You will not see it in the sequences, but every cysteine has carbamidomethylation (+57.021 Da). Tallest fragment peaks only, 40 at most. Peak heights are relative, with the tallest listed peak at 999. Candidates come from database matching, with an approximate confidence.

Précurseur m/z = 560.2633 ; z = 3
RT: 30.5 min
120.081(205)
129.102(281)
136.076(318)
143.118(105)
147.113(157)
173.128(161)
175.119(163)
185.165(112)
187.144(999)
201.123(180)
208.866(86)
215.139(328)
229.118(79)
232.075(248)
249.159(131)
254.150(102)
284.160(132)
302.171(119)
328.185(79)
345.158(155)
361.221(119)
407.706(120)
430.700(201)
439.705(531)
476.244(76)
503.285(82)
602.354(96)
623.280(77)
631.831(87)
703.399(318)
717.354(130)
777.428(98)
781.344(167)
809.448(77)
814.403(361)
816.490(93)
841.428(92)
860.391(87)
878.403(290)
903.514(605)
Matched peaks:
m/z 175.12: y1 +R
m/z 361.22: y3 +SV
m/z 476.24: y4 +D
m/z 623.28: y5 +M[+15.9949]
m/z 781.34: y7 +GT
m/z 878.40: y8 +P
m/z 439.71: y8++
m/z 232.08: b2 +AC
m/z 345.16: b3 +L
m/z 717.35: y7-CH4SO
m/z 814.40: y8-CH4SO
m/z 860.39: y8-H2O
m/z 407.71: y8-CH4SO++
m/z 430.70: y8-H2O++
m/z 328.19: internal LVD
Candidates: {"ACLVDLEPGTM[+15.9949]DSVR": "99%"}
Mods: oxidation on M11; Theoretical neutral mass: 1677.7702 Da; Precursor mass error: -1.3 ppm; Precursor neutral mass: 1677.768 Da; Order taken from the database: A1-C2, V4-E7, G9-T10, S13-V14
Likely interfering peptide: TLSITVENIK, 2+, precursor 559.33. Ions: y1 147.11, b2 215.14, b3 302.17, y4 503.29, y5 602.35, y6 703.40, y8 903.51

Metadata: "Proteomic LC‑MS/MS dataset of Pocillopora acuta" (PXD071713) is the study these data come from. The sample was obtained from Pocillopora acuta. Experimental condition: material: whole larvae (pool of 10); time: stage 4 settler. The proteins underwent trypsin digestion. Precursors were fragmented using HCD; instrument: Q Exactive HF.